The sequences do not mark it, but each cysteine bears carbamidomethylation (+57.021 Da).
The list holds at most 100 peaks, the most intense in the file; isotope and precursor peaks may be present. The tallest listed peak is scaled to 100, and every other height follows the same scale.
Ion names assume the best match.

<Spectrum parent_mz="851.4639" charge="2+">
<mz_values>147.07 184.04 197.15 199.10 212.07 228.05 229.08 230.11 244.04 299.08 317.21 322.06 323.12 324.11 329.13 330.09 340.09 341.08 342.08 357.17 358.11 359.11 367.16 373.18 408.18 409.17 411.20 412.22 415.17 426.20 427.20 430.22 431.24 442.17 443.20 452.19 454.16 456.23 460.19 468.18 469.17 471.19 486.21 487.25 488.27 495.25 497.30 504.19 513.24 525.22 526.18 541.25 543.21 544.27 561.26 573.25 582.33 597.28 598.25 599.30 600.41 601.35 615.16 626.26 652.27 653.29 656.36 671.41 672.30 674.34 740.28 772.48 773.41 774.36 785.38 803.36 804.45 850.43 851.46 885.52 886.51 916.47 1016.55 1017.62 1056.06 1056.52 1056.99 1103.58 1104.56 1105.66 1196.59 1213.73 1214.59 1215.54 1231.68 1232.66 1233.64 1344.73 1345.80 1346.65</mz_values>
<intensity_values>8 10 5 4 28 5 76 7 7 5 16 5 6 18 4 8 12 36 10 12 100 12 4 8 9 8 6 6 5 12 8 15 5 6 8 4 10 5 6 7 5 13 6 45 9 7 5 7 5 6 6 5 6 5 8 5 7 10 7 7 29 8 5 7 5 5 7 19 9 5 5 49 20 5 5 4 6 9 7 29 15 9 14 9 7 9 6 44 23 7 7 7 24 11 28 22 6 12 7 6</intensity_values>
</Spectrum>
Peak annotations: 147.07 (y1) | 212.07 (b2-NH3) | 229.08 (b2) | 299.08 (y3-H2O) | 317.21 (y3) | 330.09 (a3) | 340.09 (b3-H2O) | 341.08 (b3-NH3) | 358.11 (b3) | 359.11 (b3 M+1) | 412.22 (y4-H2O) | 430.22 (y4) | 431.24 (y4 M+1) | 443.20 (a4) | 454.16 (b4-NH3) | 471.19 (b4) | 487.25 (y5) | 488.27 (y5 M+1) | 599.30 (b5) | 600.41 (y6) | 601.35 (y6 M+1) | 671.41 (y7) | 672.30 (y7 M+1) | 772.48 (y8) | 773.41 (y8 M+1) | 885.52 (y9) | 886.51 (y9 M+1) | 1016.55 (y10) | 1017.62 (y10 M+1) | 1103.58 (y11) | 1104.56 (y11 M+1) | 1213.73 (y12-H2O) | 1214.59 (y12-NH3) | 1231.68 (y12) | 1232.66 (y12 M+1) | 1344.73 (y13) | 1345.80 (y13 M+1)
Top hit: NNEIQSMITALGLGIK (high, 99%)
Modifications: none | Chemical formula: C73H128N20O24S | Calculated monoisotopic mass: 1700.9131 Da | Intensity explained: 65% | Bonds covered: 13 of 15 | Organism: Trichodesmium erythraeum

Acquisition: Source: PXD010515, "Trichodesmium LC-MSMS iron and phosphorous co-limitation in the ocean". Species of origin: Trichodesmium erythraeum IMS101. Sample details: strain: IMS101. Protease used: trypsin. The spectra were recorded on Orbitrap Fusion. MS2 resolution: low (0.5 m/z tolerance).